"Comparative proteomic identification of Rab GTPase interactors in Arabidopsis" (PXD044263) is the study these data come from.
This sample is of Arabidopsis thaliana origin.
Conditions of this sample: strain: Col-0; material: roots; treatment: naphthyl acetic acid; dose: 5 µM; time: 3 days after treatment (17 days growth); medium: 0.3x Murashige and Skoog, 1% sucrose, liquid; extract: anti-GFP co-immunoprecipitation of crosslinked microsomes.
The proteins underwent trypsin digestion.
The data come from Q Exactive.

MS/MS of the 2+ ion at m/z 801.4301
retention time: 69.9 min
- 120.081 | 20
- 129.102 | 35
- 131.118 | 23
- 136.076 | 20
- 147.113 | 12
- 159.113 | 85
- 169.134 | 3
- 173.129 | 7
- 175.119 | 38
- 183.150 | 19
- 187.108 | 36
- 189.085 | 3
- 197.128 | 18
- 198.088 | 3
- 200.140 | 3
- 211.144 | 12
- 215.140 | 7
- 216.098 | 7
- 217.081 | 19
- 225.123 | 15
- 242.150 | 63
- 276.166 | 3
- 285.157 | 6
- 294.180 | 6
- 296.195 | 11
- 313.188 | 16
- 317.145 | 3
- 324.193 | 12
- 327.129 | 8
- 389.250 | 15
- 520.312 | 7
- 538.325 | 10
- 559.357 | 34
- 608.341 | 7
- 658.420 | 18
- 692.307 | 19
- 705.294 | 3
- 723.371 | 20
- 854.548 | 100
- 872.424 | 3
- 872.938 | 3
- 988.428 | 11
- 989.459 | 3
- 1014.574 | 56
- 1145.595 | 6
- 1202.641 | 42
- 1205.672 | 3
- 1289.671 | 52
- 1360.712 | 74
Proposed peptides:
1. IQASGMC(+57.02)PVVGILTR	99%
Calculated mass: 1600.8429 Da; Bonds covered: 10 of 14; Observed mass: 1600.846 Da; Residues whose order the peaks leave open: I1-Q2, G5-M6, P8-V9, G11-I12
Peaks accounted for:
mz,ion
854.548,y8
1360.712,y13
242.150,b2
1014.574,y9
1289.671,y12
1202.641,y11
175.119,y1
559.357,y5
197.128,int. PV
658.420,y6
313.188,b3
389.250,y3
225.123,b2-NH3
296.195,int. PVV
215.140,int. LT
216.098,int. ASG
169.134,int. PV-CO
198.088,int. ASG-H2O
276.166,y2